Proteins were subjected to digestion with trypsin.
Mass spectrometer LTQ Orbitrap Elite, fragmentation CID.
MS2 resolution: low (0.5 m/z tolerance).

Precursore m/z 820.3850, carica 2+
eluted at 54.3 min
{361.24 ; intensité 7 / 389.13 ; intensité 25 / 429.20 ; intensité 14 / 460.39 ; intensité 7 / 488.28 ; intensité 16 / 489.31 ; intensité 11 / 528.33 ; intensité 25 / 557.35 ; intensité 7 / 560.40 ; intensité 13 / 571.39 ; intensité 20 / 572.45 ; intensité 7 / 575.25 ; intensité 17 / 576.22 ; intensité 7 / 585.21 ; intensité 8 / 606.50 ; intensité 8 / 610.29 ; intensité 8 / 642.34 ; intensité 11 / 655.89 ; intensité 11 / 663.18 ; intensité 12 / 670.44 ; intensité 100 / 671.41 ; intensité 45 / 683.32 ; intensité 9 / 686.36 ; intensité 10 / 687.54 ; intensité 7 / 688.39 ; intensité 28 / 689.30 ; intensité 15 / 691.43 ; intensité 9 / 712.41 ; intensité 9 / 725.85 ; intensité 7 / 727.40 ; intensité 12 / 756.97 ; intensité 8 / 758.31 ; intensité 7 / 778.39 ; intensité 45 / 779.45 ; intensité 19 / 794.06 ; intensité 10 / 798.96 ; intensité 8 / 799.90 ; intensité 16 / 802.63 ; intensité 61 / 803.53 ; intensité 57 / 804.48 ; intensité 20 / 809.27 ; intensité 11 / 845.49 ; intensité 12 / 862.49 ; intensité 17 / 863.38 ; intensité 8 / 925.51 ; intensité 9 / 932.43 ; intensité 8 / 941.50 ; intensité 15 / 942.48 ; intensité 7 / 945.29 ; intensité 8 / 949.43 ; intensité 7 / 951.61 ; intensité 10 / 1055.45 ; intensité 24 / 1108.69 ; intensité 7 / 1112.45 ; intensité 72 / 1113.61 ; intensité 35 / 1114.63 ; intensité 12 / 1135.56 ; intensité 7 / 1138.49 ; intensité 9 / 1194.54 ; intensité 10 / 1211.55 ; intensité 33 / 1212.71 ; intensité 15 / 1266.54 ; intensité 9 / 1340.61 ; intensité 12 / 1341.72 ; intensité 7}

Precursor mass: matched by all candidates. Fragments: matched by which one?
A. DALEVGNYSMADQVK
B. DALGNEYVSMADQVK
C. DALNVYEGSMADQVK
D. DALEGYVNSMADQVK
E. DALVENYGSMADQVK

DALEVGNYSMADQVK, labeled A. Matched b and y ions: 18 for A, 12 for B, 10 for C, 13 for D and 13 for E.

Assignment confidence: high
Peak labels: b4 = 429.20, y4 = 489.31, b5 or y9++ = 528.33, a6 = 557.35, y5 = 560.40, b6 = 585.21, y11++ = 606.50, y6 = 691.43, y13++ = 727.40, y7 = 778.39, y7 M+1 = 779.45, b8 = 862.49, b8 M+1 = 863.38, b9-NH3 = 932.43, y8 = 941.50, y8 M+1 = 942.48, b9 = 949.43, y9 = 1055.45, y10 = 1112.45, y10 M+1 = 1113.61, y11-NH3 = 1194.54, y11 = 1211.55, y11 M+1 = 1212.71, b12 = 1266.54, y12 = 1340.61, y12 M+1 = 1341.72